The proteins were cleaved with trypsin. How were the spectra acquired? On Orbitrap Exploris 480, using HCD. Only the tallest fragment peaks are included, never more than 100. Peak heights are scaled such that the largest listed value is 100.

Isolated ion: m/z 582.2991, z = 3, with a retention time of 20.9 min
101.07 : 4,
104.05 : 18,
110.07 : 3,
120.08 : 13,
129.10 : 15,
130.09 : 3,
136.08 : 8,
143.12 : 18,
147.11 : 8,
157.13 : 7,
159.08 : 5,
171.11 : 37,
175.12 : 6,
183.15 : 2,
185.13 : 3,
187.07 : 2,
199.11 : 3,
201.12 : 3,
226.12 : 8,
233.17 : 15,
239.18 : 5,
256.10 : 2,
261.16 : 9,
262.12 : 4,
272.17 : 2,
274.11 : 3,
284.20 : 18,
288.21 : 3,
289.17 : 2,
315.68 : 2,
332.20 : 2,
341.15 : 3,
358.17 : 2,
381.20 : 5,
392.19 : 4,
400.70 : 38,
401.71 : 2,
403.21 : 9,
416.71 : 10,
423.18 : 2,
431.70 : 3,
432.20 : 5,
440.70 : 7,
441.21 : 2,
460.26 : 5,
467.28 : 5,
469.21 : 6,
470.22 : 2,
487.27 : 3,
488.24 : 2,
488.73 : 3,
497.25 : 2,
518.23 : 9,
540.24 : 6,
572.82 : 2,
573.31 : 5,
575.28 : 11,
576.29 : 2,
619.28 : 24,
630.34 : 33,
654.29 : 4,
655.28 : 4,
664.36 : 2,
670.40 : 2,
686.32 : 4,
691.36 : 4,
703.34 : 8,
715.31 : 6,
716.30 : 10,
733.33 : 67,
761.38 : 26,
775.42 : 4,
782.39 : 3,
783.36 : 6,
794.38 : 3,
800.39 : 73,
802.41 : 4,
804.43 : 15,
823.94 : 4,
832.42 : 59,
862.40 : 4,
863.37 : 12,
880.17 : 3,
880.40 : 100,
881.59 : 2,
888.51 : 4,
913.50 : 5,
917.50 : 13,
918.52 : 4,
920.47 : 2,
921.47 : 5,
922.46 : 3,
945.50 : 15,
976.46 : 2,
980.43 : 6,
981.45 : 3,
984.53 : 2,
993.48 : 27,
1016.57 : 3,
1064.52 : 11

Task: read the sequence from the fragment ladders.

Precursor m/z 582.2991, charge 3+, neutral mass 1743.875 Da.

y ladder, starting at 19.018 for water plus a proton, read from the C-terminus:
y1 147.11: +128.09 = K
y2 261.16: +114.05 = N
y3 332.20: +71.04 = A
y4 460.26: +128.06 = Q
y5 575.28: +115.02 = D
y6 703.34: +128.06 = Q
y7 800.39: +97.05 = P
y9 984.53: +184.14 = a gap (could be A + L/I, in either order)
End of the y ladder to MH+: 760.35 = a gap, left open

Take a proton (1.007) as the start and read the b series from the N-terminus:
b ion 467.28: +466.27 = a gap, left open
b ion 630.34: +163.06 = Y
b ion 761.38: +131.04 = M
b ion 832.42: +71.04 = A
b ion 945.50: +113.08 = L/I

The steps fix <gap 466.27>YMALPQDQANK, where a mass stands for residues that they leave open. L stands for leucine or isoleucine, which have the same mass.

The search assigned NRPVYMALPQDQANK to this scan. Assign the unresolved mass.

466.27 Da is NRPV, whose residues add up to 466.265.
Its calculated mass is 1743.873 Da, and the precursor gives 1743.875.

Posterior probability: 0.99
Labelled peaks:
147.11  y1
261.16  y2
332.20  y3
460.26  y4
575.28  y5
703.34  y6
800.39  y7
400.70  y7++
913.50  y8
984.53  y9
467.28  b4
630.34  b5
315.68  b5++
761.38  b6
381.20  b6++
832.42  b7
416.71  b7++
945.50  b8
129.10  y1-H2O
130.09  y1-NH3
686.32  y6-NH3
782.39  y7-H2O
783.36  y7-NH3
392.19  y7-NH3++
804.43  a7
917.50  a8
576.29  precursor-H2O+++
341.15  internal PQD
540.24  internal PQDQA
101.07  imm(Q)
104.05  imm(M)
136.08  imm(Y)